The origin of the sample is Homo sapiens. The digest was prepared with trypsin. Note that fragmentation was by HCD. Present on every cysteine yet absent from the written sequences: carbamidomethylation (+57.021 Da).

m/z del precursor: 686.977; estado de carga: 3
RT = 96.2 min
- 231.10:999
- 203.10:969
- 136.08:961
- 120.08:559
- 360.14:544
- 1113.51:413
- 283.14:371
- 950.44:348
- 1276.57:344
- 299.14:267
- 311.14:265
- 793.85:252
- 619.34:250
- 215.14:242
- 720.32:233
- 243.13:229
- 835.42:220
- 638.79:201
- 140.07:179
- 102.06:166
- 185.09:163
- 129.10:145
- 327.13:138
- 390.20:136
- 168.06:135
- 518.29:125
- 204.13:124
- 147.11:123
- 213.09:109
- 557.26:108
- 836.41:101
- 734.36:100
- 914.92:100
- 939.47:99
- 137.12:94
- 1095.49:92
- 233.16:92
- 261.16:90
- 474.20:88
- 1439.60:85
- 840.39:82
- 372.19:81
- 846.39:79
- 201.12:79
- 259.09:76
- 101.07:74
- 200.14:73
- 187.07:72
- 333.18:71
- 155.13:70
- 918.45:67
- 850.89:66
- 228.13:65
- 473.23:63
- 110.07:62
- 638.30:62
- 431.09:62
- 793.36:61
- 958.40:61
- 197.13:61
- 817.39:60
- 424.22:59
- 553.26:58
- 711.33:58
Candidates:
  TEEIFYYYDTN[Deamidated]TGKEGK - 98%
Calculated mass: 2057.9106 Da
Cleavages seen: 14 of 16
Protein: Olfactomedin-4 (OLFM4, Q6UX06)
Location: 450-466
Precursor neutral mass: 2057.909 Da
Residues the ladder does not order: T1-E2, G13-K14
Annotated peaks:
- 102.06: imm. E
- 120.08: imm. F
- 129.10: y1-H2O
- 136.08: imm. Y
- 147.11: y1
- 187.07: internal EG
- 203.10: a2
- 204.13: y2
- 213.09: b2-H2O
- 215.14: internal EI-CO
- 231.10: b2
- 233.16: internal IF-CO
- 243.13: internal EI
- 259.09: internal EE
- 261.16: internal IF
- 283.14: internal FY-CO
- 299.14: internal YY-CO
- 311.14: internal FY
- 327.13: internal YY
- 333.18: y3
- 360.14: b3
- 372.19: internal GKEG
- 390.20: internal EIF
- 424.22: internal IFY
- 473.23: b4
- 474.20: internal FYY
- 518.29: y5
- 553.26: internal EIFY
- 557.26: y10^2
- 619.34: y6
- 638.79: y11^2
- 720.32: y12^2
- 734.36: y7
- 793.85: y13^2
- 835.42: y8
- 914.92: y15^2
- 950.44: y9
- 1095.49: y10-H2O
- 1113.51: y10
- 1276.57: y11